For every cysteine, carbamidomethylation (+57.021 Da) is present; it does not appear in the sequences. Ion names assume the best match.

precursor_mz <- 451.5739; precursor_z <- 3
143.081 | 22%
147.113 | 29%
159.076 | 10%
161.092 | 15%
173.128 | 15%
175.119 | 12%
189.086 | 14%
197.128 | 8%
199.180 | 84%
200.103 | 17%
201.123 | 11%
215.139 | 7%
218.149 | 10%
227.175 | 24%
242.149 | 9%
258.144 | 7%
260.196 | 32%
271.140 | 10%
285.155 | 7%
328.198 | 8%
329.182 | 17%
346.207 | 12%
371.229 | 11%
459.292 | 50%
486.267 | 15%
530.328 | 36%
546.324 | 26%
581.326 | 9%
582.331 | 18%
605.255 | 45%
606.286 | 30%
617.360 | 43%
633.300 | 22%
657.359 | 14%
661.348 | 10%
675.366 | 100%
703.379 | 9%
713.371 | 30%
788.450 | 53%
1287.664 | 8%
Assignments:
y1 147.113
y2 260.196
int(AAQ) 271.140
y3-NH3 371.229
y4 459.292
y5 530.328
b5-H2O 605.255
y6 617.360
Ranked matches: {"EYKSDLSAAQLK": "90%"}
Modifications: none
Molecular formula: C59H97N15O21
Error: +1.1 ppm
Bond coverage: 5 of 11
Organism: Caenorhabditis elegans

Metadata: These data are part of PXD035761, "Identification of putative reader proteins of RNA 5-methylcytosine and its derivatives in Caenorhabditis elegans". The sample originates from Caenorhabditis elegans. Sample conditions: material: whole worm lysate, RNA bait pulldown; time: gravid adult; medium: NGM plates with E. coli HB101. Enzyme used for proteolysis: trypsin. MS instrument: Q Exactive. Fragment peaks have been charge-reduced to 1+ wherever their charge could be determined.